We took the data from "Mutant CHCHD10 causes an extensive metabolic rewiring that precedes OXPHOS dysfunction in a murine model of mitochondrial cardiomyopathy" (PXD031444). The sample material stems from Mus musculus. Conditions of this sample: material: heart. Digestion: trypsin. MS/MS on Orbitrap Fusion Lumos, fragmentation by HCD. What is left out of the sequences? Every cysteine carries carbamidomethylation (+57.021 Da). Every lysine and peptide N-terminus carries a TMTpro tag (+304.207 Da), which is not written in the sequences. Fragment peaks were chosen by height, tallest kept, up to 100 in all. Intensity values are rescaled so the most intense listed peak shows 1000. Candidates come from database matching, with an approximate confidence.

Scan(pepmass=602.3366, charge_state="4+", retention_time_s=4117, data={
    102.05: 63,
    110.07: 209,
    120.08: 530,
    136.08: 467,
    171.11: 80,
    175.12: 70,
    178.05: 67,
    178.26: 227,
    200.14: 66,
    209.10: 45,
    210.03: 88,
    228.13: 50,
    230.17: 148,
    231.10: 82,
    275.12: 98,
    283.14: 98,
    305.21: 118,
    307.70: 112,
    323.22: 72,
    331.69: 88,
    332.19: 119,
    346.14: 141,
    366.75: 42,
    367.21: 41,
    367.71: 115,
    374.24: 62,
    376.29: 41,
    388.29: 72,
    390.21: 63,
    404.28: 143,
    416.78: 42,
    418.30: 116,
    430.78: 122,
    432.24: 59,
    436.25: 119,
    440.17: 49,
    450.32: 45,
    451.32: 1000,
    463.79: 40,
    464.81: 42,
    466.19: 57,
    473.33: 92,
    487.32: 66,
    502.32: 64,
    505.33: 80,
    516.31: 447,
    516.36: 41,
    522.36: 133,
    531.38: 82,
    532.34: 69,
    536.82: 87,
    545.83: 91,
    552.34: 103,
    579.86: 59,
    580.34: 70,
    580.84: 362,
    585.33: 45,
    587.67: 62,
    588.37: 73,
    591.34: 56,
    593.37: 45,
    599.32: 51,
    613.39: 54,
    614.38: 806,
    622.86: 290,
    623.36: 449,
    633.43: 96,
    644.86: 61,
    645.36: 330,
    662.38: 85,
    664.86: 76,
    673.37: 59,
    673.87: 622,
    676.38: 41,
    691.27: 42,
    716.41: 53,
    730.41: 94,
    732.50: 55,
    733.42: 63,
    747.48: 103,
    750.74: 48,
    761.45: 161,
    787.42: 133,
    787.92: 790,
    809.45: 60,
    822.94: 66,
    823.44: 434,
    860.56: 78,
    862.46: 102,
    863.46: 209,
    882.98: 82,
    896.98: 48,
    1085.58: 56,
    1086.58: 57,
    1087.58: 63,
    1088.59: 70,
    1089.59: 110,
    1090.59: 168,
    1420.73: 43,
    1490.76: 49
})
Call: MYKEEGLN(deam)AFYK
Conf.: highly likely
Modifications: deamidation on N8
Chemical formula: C93[13C]21H175N17[15N]6O30S
Precursor mass error: +2.1 ppm
Matched intensity: 49%
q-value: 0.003
Protein: Solute carrier family 25 member 3 (Slc25a3, Q8VEM8)
Residues the ladder does not order: none
Assigned peaks: y1 at 451.32, y2 at 614.38, b8(2+) at 787.92, b6(2+) at 673.87, Imm-F at 120.08, Imm-Y at 136.08, b3(2+) at 516.31, b9(2+) at 823.44, b4(2+) at 580.84, b5(2+) at 645.36, y3 at 761.45, b1 at 436.25, cleaved tag at 305.21, y2(2+) at 307.70, b7(2+) at 730.41, internal GL at 171.11, b6-H2O(2+) at 664.86, Imm-E at 102.05, b2 at 599.32, b10(2+) at 896.98